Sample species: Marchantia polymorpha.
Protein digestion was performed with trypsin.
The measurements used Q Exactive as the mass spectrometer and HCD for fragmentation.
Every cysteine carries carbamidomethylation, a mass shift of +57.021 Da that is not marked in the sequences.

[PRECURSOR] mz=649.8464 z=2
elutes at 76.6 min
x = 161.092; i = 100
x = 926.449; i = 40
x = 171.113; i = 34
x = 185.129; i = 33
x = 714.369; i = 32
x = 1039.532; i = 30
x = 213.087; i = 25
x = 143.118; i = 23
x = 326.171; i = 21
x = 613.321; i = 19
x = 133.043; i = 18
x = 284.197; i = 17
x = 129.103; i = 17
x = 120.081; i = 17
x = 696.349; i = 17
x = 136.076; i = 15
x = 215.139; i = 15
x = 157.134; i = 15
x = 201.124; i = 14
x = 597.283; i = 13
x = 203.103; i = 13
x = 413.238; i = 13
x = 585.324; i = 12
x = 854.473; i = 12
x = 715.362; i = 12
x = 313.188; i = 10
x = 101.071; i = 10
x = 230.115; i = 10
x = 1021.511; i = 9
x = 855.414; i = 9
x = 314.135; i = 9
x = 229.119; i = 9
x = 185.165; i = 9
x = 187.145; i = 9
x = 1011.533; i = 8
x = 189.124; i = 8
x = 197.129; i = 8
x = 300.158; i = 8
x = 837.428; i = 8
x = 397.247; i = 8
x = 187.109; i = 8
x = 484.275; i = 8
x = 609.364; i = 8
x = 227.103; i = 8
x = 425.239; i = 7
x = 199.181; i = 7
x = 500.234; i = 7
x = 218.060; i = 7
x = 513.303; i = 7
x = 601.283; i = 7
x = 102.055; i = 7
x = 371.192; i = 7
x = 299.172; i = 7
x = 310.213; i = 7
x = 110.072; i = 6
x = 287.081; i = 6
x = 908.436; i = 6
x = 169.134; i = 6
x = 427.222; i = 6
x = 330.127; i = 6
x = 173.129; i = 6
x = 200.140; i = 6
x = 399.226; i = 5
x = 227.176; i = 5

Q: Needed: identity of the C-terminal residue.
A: Alanine, i.e. A.

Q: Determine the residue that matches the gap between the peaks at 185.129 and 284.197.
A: The difference is 99.068, which corresponds to valine (V), residue mass 99.068.

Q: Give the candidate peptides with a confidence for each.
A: LAVEAETPDLVAA, probability 0.99

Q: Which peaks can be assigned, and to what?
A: 102.06 = imm E | 143.12 = internal AV-CO | 157.13 = a2 | 161.09 = y2 | 171.11 = internal AV | 185.13 = b2 | 201.12 = internal VE-CO | 213.09 = internal PD | 229.12 = internal VE | 284.20 = b3 | 300.16 = internal AVE | 314.14 = internal TPD | 326.17 = internal PDL | 330.13 = internal EAE | 371.19 = internal AVEA | 399.23 = internal DLVA | 413.24 = b4 | 425.24 = internal PDLV | 427.22 = internal TPDL | 484.28 = b5 | 585.32 = y6 | 613.32 = b6 | 696.35 = b7-H2O | 714.37 = b7 | 908.44 = b9-H2O | 926.45 = b9 | 1011.53 = a10 | 1021.51 = b10-H2O | 1039.53 = b10

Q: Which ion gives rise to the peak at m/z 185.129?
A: The peak at m/z 185.129 comes from b2, that is, the first 2 residues (LA), charge 1+.